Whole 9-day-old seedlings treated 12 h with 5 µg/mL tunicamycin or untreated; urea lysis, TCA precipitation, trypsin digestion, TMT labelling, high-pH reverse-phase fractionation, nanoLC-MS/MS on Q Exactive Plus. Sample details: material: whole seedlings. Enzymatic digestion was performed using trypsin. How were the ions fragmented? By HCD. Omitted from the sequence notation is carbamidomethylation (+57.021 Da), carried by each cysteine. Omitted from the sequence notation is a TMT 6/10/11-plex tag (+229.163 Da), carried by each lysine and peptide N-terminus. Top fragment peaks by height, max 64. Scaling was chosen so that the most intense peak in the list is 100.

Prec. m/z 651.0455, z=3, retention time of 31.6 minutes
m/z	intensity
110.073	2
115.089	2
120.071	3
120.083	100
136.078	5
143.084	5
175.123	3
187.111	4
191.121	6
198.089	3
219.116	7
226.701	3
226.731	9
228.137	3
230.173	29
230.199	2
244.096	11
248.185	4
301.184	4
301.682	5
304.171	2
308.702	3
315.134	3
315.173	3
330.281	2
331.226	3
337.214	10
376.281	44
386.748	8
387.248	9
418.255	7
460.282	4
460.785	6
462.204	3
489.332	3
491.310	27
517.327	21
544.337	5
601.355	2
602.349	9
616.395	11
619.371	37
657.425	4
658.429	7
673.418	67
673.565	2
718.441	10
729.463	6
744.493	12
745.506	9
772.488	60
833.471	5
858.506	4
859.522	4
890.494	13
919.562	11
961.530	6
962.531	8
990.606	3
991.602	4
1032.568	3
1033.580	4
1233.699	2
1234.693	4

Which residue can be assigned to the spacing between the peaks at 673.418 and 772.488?
Delta = 99.070; match: valine (V) (residue mass 99.068).

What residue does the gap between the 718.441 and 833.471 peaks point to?
It works out to 115.030, which fits aspartate (D) (residue mass 115.027).

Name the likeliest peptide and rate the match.
TSVVGVFAAGDVQDK
Assignment confidence: 99%

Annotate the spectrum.
y1 (376.281), y2 (491.310), y3 (619.371), y4 (718.441), y5 (833.471), y6 (890.494), y7 (961.530), y8 (1032.568), b1 (331.226), b2 (418.255), b3 (517.327), b4 (616.395), b5 (673.418), b6 (772.488), b7 (919.562), b8 (990.606), b11 (1233.699), y3-18 (601.355), y3-17 (602.349), y3-18^2 (301.184), a3 (489.332), a6 (744.493), AA-28 internal (115.089), AA internal (143.084), SV internal (187.111), FA-28 internal (191.121), FA internal (219.116), VQ internal (228.137), QD internal (244.096), GVF internal (304.171), AAGD internal (315.134), imm(F) (120.083), tag ion (230.173), a6+i (745.506), y8+i (1033.580)

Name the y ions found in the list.
y1, y2, y3, y4, y5, y6, y7 and y8.